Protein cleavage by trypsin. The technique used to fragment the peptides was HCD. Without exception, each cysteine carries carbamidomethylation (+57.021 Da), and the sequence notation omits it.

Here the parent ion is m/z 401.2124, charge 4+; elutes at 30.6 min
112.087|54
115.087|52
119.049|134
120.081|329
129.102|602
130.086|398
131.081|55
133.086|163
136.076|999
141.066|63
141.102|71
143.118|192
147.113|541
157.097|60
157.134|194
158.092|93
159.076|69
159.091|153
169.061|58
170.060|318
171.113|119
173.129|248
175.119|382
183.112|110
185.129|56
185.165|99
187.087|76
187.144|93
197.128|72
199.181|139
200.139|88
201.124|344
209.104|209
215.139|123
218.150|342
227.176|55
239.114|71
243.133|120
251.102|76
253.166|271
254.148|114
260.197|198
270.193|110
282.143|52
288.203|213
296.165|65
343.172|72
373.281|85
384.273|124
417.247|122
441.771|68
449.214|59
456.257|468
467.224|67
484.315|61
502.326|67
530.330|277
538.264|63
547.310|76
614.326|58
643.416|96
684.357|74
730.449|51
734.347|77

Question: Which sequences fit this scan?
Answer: {"LRADYDIAHTLDAK": 0.99}

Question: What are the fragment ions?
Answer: y1 147.113; y2 218.150; y5 547.310; b2 270.193; b4 456.257; b6 734.347; y1-H2O 129.102; y1-NH3 130.086; y2-H2O 200.139; y2-NH3 201.124; b2-NH3 253.166; RAD internal 343.172; HTLD internal 467.224; imm R-NH3 112.087; imm Y 136.076

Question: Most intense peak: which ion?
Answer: At m/z 136.076 the ion is imm Y, which denotes the immonium ion of tyrosine.

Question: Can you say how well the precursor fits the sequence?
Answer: Calculated m/z: 401.2125; error: -0.3 ppm.